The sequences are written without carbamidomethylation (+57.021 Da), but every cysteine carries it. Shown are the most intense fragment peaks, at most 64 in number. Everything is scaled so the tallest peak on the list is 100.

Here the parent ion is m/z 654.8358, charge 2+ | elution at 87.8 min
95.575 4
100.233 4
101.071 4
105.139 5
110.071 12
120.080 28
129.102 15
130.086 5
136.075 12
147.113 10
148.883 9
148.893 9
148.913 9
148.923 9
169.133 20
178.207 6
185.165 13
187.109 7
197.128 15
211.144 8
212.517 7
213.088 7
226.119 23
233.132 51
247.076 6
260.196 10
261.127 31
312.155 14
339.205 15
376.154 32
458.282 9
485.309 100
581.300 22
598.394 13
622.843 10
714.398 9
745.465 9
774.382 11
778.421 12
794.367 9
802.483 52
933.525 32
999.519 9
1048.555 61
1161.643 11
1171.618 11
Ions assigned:
- 147.113: y1 +K
- 260.196: y2 +I
- 485.309: y4 +PQ
- 598.394: y5 +L
- 745.465: y6 +F
- 802.483: y7 +G
- 933.525: y8 +M
- 1048.555: y9 +D
- 1161.643: y10 +L
- 261.127: b2 +M[Oxidation]L
- 376.154: b3 +D
- 129.102: y1-H2O
- 130.086: y1-NH3
- 197.128: b2-CH4SO
- 312.155: b3-CH4SO
- 233.132: a2
- 622.843: p-CH4SO 2+
- 211.144: int. LP
- 226.119: int. PQ
- 247.076: int. DM
- 339.205: int. LPQ
- 101.071: Q immonium
- 120.080: F immonium
Match: M[Oxidation]LDMGFLPQIK 0.99
Modifications: oxidation on M1
Elemental formula: C59H97N13O16S2
Matched intensity: 71%
Bond coverage: 9 of 10
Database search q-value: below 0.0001
Taxon: Toxoplasma gondii

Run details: Sample organism: Toxoplasma gondii ME49. Conditions of this sample: strain: ME49; extract: in-gel tryptic digest. The digest was prepared with trypsin. The peptides were measured on Orbitrap Eclipse.